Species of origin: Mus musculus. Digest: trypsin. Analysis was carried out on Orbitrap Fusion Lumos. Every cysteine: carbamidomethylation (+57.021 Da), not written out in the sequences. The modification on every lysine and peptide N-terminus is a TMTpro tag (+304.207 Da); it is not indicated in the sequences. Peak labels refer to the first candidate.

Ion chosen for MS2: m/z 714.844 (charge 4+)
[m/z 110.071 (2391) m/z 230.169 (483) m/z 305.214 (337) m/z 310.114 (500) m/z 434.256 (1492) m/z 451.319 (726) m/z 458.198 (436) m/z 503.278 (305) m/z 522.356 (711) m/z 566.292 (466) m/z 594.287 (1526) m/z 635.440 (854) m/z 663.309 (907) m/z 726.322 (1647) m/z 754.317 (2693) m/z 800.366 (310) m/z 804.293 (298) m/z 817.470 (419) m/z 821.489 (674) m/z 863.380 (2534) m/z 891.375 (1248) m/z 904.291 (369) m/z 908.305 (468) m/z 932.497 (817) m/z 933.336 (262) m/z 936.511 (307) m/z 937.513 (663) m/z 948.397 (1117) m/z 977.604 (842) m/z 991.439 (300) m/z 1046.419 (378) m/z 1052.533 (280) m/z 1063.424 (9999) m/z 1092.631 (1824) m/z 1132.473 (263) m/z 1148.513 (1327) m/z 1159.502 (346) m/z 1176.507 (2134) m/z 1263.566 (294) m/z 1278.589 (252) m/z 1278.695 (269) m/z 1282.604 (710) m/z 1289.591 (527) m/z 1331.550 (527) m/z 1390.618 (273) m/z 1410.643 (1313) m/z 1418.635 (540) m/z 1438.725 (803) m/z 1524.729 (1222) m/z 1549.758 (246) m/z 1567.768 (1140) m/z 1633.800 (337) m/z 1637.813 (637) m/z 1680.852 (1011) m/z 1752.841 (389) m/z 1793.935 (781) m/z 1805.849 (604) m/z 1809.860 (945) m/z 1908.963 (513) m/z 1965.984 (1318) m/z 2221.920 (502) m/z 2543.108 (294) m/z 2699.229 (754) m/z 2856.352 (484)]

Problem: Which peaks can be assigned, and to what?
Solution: immonium H = 110.071, tag ion = 305.214, int(HGD) = 310.114, b1 = 434.256, y1 = 451.319, int(ADDR) = 458.198, y2 = 522.356, a2 = 566.292, b2 = 594.287, y3 = 635.440, a3 = 726.322, b3 = 754.317, a4 = 863.380, b4 = 891.375, b5 = 948.397, y6 = 977.604, b6 = 1063.424, y7 = 1092.631, a7 = 1148.513, b17-NH3^2+ = 1159.502, b7 = 1176.507, y9 = 1278.695, b8 = 1289.591, b9 = 1418.635, y10 = 1438.725, y11-H2O = 1549.758, y11 = 1567.768, y12 = 1680.852, y13 = 1793.935, y14 = 1908.963, y15 = 1965.984, b16 = 2221.920, precursor = 2856.352

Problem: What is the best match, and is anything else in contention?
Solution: ECCHGDLLECADDRADLAK
Match confidence: 99%